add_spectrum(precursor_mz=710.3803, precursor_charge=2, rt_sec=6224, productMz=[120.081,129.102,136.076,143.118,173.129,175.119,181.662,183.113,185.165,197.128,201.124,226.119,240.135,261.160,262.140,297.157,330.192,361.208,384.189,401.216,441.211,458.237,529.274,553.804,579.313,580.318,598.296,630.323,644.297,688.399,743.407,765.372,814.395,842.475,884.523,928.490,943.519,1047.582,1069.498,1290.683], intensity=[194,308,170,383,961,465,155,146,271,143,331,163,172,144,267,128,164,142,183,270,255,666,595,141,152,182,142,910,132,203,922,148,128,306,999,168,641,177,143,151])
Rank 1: GISDYPVTGLELR - probable
Modifications: none
Elemental formula: C63H102N16O21
Calculated mass: 1418.7405 Da
Precursor mass error: +3.9 ppm
Explained intensity: 21%
Cleavages seen: 4 of 12
Species: Mycobacterium tuberculosis
Order not fixed by the main ion series: G1-D4, P6-V7, T8-L12
Assigned peaks: 175.119 is y1 +R, 688.399 is y6, 884.523 is y8 +PV, 1047.582 is y9 +Y, 240.135 is b3-H2O, 143.118 is a2, 136.076 is imm. Y
Probable second peptide in the scan: EKEAADGIEGSVTVLTAGPER, 3+, precursor 710.36. Ions: 401.216 is y3, 458.237 is y4, 529.274 is y5, 630.323 is y6, 743.407 is y7, 814.395 is b8, 842.475 is y8, 943.519 is y9

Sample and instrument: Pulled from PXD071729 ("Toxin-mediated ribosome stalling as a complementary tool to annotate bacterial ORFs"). The material is from Mycobacterium tuberculosis H37Rv. Protein cleavage by trypsin. The mass spectrometer used for acquisition was Orbitrap Eclipse.